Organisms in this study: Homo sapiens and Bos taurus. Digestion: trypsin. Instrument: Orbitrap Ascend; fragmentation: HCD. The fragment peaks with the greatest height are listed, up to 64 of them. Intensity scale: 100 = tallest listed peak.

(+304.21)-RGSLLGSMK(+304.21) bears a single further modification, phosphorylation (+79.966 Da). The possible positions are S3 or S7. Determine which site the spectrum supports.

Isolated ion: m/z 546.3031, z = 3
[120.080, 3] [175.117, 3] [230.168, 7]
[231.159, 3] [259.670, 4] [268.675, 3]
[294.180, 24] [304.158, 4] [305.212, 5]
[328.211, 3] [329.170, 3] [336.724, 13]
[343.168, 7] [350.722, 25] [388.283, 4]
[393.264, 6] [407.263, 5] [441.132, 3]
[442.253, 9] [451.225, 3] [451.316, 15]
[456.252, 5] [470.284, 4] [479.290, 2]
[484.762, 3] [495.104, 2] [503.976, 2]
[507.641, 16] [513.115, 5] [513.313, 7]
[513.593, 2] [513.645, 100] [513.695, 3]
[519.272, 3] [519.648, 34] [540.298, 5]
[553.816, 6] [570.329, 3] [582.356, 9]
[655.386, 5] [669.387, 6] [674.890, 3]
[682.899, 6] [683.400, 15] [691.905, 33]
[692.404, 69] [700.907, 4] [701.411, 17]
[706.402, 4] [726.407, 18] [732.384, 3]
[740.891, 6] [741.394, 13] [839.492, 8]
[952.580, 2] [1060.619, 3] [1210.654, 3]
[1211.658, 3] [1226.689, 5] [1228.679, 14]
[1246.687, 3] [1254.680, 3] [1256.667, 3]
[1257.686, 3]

A fit to b3++ at 343.168, y4 at 726.407 and y5 at 839.492 is obtained with S3 and not with S7. S3 bears the modification, and the peptide is (+304.21)-RGS(+79.97)LLGSMK(+304.21).

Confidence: secure
Matched peaks: p-H3PO4+++ 513.645, b4-H3PO4++ 350.722, b3-H3PO4++ 294.180, y4 726.407, y1 451.316, y2 582.356, y5 839.492, b3++ 343.168, y3 669.387, cleaved tag 305.212, p-H2O+++ 540.298, b5-H3PO4++ 407.263, b5++ 456.252, b2++ 259.670, b1++ 231.159, b7-H2O++ 519.272, b6++ 484.762, y6 952.580, b7-H3PO4++ 479.290